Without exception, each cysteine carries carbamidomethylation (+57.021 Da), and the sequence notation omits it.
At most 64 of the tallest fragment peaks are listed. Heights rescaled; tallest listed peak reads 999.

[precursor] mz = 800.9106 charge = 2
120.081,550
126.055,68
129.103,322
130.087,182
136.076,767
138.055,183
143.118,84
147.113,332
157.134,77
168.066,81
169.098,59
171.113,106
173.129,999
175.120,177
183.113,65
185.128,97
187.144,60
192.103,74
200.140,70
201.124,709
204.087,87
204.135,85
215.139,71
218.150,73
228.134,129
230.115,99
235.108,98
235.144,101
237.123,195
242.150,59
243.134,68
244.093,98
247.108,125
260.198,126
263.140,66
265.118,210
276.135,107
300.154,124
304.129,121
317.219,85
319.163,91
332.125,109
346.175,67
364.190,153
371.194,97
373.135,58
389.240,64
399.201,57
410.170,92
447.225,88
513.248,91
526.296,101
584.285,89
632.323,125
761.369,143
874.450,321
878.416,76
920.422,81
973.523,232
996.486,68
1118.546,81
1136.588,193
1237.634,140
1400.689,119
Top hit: TVYTYVLENEELK (firm)
PTMs: none
Formula: C73H113N15O25
Calculated mass: 1599.8032 Da
Share of listed intensity explained: 62%
Bond coverage: 10 of 12
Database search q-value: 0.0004
Source protein: Vitellogenin-2 (vit-2, P05690)
Neutral mass: 1599.807 Da
Specificity: one end was not made by the enzyme
Peak identities: y1-H2O 129.103 | y1-NH3 130.087 | immonium Y 136.076 | y1 147.113 | a2 173.129 | b2-H2O 183.113 | b2 201.124 | int(LE-CO) 215.139 | int(VY-CO) 235.144 | int(YT-CO) 237.123 | int(LE) 243.134 | int(EN) 244.093 | int(YT-H2O) 247.108 | y2 260.198 | int(VY) 263.140 | int(YT) 265.118 | b3-H2O 346.175 | b3 364.190 | int(ENE) 373.135 | y3 389.240 | b4-H2O 447.225 | y5 632.323 | y6 761.369 | y7 874.450 | y8 973.523 | y9 1136.588 | y10 1237.634 | y11 1400.689

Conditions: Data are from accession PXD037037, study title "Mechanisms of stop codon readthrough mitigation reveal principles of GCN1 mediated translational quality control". The study covers Caenorhabditis elegans and Homo sapiens. The digest was prepared with trypsin. The measurements used Q Exactive HF as the mass spectrometer and HCD for fragmentation.